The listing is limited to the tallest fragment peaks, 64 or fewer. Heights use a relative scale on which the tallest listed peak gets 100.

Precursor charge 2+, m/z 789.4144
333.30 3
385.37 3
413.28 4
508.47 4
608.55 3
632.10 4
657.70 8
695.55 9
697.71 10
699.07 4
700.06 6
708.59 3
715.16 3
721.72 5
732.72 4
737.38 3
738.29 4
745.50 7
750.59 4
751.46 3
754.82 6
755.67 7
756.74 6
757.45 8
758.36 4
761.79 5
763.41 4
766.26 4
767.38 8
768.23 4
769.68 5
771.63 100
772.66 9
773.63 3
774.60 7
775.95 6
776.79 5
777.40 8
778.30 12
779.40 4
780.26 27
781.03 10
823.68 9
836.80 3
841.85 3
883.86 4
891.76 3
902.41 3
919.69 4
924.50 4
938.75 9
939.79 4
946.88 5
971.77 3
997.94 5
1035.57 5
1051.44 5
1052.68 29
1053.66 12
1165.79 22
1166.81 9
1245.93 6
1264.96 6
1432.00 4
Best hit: LAEVLNDQSFQSVK - very strong, 99%
Formula: C69H112N18O24; Explained intensity: 30%; Bonds covered: 10 of 13; Precursor neutral mass: 1576.814 Da; Residues the ladder does not order: L1-A2, F10-Q11, S12-V13
Fragment annotation: y3 (333.30), a4 (385.37), b5-H2O (508.47), y5 (608.55), y6 (695.55), y12²⁺ (697.71), b7 (755.67), y7 (823.68), y8 (938.75), y8 M+1 (939.79), y9 (1052.68), y9 M+1 (1053.66), y10 (1165.79), y10 M+1 (1166.81), b11 (1245.93), y11 (1264.96), b13 (1432.00)

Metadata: The analysed material came from Selaginella moellendorffii. Conditions of this sample: run type: fraction series; material: green tissue; extract: native protein extract, size exclusion chromatography; fraction: SEC fraction 04. The protease here was trypsin. The experiment used Orbitrap Fusion Lumos as its mass spectrometer. The fragment scans are low resolution (about ±0.5 m/z).